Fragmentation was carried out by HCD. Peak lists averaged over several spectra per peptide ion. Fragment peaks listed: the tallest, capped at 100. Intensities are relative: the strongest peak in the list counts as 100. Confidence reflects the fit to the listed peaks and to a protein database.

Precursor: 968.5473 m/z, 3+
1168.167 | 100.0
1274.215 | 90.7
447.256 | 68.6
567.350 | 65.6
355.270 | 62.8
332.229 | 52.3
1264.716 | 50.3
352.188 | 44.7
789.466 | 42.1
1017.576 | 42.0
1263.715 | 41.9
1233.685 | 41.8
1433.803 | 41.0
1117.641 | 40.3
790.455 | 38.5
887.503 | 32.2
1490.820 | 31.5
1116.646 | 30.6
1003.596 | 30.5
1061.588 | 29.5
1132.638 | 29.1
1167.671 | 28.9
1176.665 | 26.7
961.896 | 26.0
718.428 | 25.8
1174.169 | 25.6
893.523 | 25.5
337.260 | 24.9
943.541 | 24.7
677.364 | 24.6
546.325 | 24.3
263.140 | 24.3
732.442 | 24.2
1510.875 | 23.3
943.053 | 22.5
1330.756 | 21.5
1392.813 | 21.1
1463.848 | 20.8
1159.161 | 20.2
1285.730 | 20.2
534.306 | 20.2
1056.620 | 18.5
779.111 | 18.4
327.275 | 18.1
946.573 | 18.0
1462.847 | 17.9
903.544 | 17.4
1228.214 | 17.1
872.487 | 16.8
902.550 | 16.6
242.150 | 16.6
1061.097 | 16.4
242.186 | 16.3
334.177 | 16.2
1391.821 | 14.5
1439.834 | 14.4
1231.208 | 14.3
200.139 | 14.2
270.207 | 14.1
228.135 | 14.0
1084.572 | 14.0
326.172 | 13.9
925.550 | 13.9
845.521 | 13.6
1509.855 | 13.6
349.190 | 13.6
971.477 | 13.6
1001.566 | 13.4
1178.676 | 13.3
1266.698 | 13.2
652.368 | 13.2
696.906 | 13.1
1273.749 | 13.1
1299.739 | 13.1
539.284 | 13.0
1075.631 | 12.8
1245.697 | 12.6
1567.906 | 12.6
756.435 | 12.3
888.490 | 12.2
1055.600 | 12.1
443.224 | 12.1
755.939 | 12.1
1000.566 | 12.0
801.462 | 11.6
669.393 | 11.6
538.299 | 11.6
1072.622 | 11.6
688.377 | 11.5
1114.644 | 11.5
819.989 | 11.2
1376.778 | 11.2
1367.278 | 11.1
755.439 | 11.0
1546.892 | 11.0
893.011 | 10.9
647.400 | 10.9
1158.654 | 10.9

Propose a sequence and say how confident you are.
GIANSILIK[Carboxymethyl]FNQIGSLTETLAAIKMAK 0.99

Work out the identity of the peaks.
y3 +MAK at 349.19 | y7 at 732.44 | y8 +L at 845.52 | y9 +T at 946.57 | y11 +TE at 1176.67 | y13 +SL at 1376.78 | y14 +G at 1433.80 | y15 +I at 1546.89 | y19 2+ at 1061.59 | y22 2+ +ILI at 1231.21 | y25 2+ +ANS at 1367.28 | b3 +GIA at 242.15 | b5 +NS at 443.22 | b7 +IL at 669.39 | y2-H2O at 200.14 | y11-H2O at 1158.65 | b6-NH3 at 539.28 | b7-NH3 at 652.37 | b14-H2O at 1509.86 | b14-H2O iso1 at 1510.88

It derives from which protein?
Enolase (eno, P0A6P9), residues 334 to 360.

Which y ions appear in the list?
y3, y7, y8, y9, y11, y13, y14, y15, y19, y22 and y25.

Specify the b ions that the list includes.
b3, b5 and b7.

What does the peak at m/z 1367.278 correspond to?
The signal at m/z 1367.278 corresponds to y25 2+, namely the last 25 residues (ANSILIKFNQIGSLTETLAAIKMAK), charge 2+.